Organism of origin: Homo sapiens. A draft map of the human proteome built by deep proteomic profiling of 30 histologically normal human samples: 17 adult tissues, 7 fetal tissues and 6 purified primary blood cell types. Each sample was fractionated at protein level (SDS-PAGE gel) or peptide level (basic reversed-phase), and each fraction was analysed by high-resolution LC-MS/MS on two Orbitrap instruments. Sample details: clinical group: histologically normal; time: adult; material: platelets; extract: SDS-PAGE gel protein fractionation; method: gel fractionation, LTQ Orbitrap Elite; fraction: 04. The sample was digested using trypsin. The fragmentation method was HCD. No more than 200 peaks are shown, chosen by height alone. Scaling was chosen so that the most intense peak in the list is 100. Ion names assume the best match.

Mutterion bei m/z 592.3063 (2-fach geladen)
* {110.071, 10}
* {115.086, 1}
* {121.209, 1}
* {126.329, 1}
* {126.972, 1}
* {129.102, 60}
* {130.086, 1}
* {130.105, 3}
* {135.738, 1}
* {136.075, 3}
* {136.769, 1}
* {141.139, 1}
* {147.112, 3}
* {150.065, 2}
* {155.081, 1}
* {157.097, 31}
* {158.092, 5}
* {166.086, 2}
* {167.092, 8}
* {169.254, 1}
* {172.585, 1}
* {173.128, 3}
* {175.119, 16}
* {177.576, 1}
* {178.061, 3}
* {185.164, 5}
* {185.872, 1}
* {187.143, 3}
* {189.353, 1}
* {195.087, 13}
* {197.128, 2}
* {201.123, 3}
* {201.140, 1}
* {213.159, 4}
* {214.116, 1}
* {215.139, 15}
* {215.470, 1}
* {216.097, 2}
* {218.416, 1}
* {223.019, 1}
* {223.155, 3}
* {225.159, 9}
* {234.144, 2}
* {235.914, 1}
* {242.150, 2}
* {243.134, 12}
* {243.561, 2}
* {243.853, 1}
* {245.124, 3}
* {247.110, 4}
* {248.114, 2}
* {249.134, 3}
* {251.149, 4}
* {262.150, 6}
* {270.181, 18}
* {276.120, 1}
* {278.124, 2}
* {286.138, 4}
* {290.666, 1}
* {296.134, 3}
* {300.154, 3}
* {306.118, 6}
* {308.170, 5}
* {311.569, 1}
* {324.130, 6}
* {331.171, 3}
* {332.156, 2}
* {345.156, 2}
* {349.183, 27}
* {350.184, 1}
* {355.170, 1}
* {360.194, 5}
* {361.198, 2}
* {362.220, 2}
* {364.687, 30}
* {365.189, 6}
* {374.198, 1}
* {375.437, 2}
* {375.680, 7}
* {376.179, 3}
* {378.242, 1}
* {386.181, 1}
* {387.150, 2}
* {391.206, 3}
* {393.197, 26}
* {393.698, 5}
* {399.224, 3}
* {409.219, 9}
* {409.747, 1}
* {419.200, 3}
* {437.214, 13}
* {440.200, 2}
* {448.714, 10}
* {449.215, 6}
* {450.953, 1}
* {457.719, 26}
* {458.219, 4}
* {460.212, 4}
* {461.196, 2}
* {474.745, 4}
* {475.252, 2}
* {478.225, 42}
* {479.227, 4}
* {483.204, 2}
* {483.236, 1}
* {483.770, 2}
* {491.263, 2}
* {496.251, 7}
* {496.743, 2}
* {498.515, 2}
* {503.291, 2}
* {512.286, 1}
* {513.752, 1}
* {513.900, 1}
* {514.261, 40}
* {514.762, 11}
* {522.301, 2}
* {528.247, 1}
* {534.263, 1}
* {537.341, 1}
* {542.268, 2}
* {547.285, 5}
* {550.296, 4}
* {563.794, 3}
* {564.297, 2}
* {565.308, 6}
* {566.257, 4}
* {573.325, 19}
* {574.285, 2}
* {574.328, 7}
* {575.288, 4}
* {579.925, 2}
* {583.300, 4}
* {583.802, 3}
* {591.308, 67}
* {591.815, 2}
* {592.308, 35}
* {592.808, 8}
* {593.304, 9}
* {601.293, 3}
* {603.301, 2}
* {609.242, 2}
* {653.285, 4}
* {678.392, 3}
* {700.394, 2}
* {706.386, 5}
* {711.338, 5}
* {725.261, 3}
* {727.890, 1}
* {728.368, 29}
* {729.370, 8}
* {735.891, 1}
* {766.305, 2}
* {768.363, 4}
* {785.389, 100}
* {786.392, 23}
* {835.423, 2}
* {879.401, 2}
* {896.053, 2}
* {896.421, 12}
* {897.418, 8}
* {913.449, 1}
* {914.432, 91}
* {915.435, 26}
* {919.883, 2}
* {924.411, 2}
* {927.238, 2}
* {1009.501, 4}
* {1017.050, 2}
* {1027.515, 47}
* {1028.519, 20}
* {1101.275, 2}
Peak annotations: 175.119 (y1 +R); 262.150 (y2 +S); 349.183 (y3 +S); 478.225 (y4 +E); 728.368 (y6 +HL); 364.687 (y6²⁺); 785.389 (y7 +G); 393.197 (y7²⁺); 914.432 (y8 +Q[Deamidated]); 457.719 (y8²⁺); 1027.515 (y9 +L); 514.261 (y9²⁺); 563.794 (y10²⁺ +V); 157.097 (b2 +GV); 270.181 (b3 +L); 399.224 (b4 +Q[Deamidated]); 706.386 (b7 +GHL); 835.423 (b8 +E); 1009.501 (b10 +SS); 158.092 (y1-NH3); 245.124 (y2-NH3); 331.171 (y3-H2O); 332.156 (y3-NH3); 460.212 (y4-H2O); 461.196 (y4-NH3); 574.285 (y5-NH3); 711.338 (y6-NH3); 768.363 (y7-NH3); 896.421 (y8-H2O); 448.714 (y8-H2O²⁺); 575.288 (b6-H2O); 496.743 (b10-NH3²⁺); 129.102 (a2); 678.392 (a7); 583.300 (p-H2O²⁺); 592.308 (p²⁺); 167.092 (internal GH-CO); 185.164 (internal VL-CO); 195.087 (internal GH); 213.159 (internal VL); 215.139 (internal LQ[Deamidated]-CO); 223.155 (internal HL-CO); 243.134 (internal LQ[Deamidated]); 251.149 (internal HL); 300.154 (internal LQ[Deamidated]G); 308.170 (internal GHL); 324.130 (internal Q[Deamidated]GH); 437.214 (internal LQ[Deamidated]GH); 110.071 (Imm-H); 130.105 (a2 M+1); 350.184 (y3 M+1); 365.189 (y6²⁺ M+1); 393.698 (y7²⁺ M+1); 449.215 (y8-H2O²⁺ M+1); 458.219 (y8²⁺ M+1); 479.227 (y4 M+1); 514.762 (y9²⁺ M+1); 564.297 (y10²⁺ M+1); 583.802 (p-H2O²⁺ M+1); 592.808 (p²⁺ M+1); 593.304 (p²⁺ M+2); 729.370 (y6 M+1); 786.392 (y7 M+1); 897.418 (y8-H2O M+1); 915.435 (y8 M+1); 1028.519 (y9 M+1)
Rank 1: GVLQ[Deamidated]GHLESSR, very high
Modified residues: deamidation on Q4 | Formula: C49H82N16O18 | Error: -1.1 ppm | Share of listed intensity explained: 74% | Backbone bonds with an ion: 9 of 10 | From protein: Platelet glycoprotein Ib alpha chain (GP1BA, P07359) | Order taken from the database: H6-L7